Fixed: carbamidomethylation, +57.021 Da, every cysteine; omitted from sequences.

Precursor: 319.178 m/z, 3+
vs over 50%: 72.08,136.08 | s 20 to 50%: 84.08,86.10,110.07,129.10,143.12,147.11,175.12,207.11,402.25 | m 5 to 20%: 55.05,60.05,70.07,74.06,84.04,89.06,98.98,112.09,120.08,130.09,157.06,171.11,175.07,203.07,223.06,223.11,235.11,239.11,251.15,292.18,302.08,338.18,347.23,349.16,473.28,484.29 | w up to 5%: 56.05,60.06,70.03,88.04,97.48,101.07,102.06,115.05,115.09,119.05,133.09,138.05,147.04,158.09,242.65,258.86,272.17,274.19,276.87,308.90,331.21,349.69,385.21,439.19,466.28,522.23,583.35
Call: AVSDVHTVK
Assignment confidence: almost certain, 99%
Mods: none
Matched intensity: 47%
Bond coverage: 6 of 8
Order not fixed by the main ion series: A1-V2, T7-V8
Peaks accounted for:
ion	m/z
y1	147.11
y1^2+	74.06
y3	347.23
y4	484.29
y4^2+	242.65
y5	583.35
y5^2+	292.18
y6^2+	349.69
b2	171.11
y1-H2O	129.10
y1-NH3	130.09
y4-H2O	466.28
a2	143.12
int. VHT	338.18
int. SDVH	439.19
S immonium	60.05
V immonium	72.08
K-NH3 immonium	84.08
D immonium	88.04
H immonium	110.07

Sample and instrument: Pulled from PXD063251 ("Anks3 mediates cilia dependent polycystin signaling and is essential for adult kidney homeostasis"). Source species: Mus musculus. The sample: strain: Pkd1 flox/flox; Pax8rtTA; TetOCre; material: primary kidney cell culture; extract: anti-Anks3 immunoprecipitate, 75 kDa gel band. The digest was prepared with trypsin. Instrument for these spectra: Q Exactive Plus.